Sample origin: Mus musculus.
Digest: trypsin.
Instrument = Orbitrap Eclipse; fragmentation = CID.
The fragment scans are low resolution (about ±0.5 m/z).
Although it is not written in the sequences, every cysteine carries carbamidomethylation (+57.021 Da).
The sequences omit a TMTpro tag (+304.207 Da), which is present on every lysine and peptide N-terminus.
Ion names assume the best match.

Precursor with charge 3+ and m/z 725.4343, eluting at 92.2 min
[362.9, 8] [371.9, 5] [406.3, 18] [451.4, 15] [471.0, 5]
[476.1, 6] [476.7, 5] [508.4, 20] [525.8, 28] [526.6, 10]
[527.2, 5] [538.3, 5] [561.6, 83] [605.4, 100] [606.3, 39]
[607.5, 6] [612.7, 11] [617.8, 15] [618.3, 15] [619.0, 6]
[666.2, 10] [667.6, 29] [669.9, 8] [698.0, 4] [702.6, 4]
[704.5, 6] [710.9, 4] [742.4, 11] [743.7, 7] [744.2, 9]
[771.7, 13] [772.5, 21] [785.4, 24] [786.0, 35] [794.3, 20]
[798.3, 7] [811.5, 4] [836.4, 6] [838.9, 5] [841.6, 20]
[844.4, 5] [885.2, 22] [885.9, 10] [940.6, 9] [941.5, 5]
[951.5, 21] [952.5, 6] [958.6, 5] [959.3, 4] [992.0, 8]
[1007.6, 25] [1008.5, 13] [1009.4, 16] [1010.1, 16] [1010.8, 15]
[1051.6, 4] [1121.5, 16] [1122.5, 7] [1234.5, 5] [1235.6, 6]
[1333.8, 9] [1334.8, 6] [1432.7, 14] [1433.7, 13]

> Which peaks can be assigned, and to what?
451.4: y1+ +K, 508.4: y2+ +G, 605.4: y3+ +P, 742.4: y4+ +H, 371.9: y4++, 841.6: y5+ +V, 940.6: y6+ +V, 471.0: y6++, 612.7: y9++ +VAI, 669.9: y10++ +D, 885.2: y14++, 406.3: b1+ +T, 951.5: b6+, 525.8: b7++ +V, 1121.5: b8+ +A, 561.6: b8++, 617.8: b9++ +I, 1333.8: b10+ +V, 667.6: b10++, 785.4: b12++ +VH, 606.3: y3+ iso1, 941.5: y6+ iso1, 952.5: b6+ iso1, 1122.5: b8+ iso1, 1334.8: b10+ iso1

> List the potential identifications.
* TPYLGDVAIVVHPGK [0.99]

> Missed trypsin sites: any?
Missed cleavages: none.

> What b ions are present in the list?
b1, b6, b7, b8, b9, b10 and b12.